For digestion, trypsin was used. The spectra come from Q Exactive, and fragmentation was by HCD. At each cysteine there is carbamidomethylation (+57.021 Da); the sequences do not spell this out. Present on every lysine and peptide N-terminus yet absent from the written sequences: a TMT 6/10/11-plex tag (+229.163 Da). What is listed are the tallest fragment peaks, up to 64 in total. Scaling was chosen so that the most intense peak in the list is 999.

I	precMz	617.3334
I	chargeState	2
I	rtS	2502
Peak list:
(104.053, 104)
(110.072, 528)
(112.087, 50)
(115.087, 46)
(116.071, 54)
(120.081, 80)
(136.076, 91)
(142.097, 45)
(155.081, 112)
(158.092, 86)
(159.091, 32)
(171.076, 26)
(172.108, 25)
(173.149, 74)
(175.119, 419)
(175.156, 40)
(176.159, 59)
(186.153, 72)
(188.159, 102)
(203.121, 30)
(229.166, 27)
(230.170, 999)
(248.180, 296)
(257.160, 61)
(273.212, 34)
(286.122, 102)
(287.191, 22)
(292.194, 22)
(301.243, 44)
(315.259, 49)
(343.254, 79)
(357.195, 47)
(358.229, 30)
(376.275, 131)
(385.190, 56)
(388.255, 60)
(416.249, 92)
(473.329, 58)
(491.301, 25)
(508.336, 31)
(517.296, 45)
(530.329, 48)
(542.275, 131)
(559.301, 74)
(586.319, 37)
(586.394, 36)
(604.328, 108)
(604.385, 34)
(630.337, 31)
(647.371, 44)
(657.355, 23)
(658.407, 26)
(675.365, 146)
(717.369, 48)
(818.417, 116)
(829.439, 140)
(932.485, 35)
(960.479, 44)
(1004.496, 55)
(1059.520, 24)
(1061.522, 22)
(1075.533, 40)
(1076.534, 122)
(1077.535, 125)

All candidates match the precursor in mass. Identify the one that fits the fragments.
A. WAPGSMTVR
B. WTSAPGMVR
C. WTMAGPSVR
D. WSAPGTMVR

WTSAPGMVR, choice B.

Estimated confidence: very strong
Assigned peaks:
175.119	y1 +R
559.301	y5
630.337	y6 +A
717.369	y7 +S
818.417	y8 +T
416.249	b1 +W
517.296	b2 +T
604.328	b3 +S
675.365	b4 +A
829.439	b6 +PG
960.479	b7 +M
158.092	y1-17
257.160	y2-17
542.275	y5-17
586.319	b3-18
657.355	b4-18
388.255	a1
647.371	a4
932.485	a7
286.122	int. PGM
385.190	int. PGMV
104.053	imm(M)
112.087	imm(R-17)
159.091	imm(W)
230.170	tag ion